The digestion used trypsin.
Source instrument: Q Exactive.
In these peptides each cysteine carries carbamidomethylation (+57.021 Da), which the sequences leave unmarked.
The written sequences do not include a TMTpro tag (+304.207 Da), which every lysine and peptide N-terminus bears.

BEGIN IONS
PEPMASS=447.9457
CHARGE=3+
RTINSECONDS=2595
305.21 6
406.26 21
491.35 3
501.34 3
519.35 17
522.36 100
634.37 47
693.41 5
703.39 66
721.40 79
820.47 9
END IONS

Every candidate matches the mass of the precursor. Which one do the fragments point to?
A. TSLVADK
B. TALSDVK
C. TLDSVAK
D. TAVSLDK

C, i.e. TLDSVAK. Matches (b and y ions) = 1 for A, 1 for B, 6 for C and 1 for D.

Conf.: confident
What each peak is:
| m/z | ion |
|---|---|
| 522.36 | y2 |
| 406.26 | b1 |
| 519.35 | b2 |
| 634.37 | b3 |
| 721.40 | b4 |
| 820.47 | b5 |
| 501.34 | b2-18 |
| 703.39 | b4-18 |
| 491.35 | a2 |
| 693.41 | a4 |
| 305.21 | whole tag |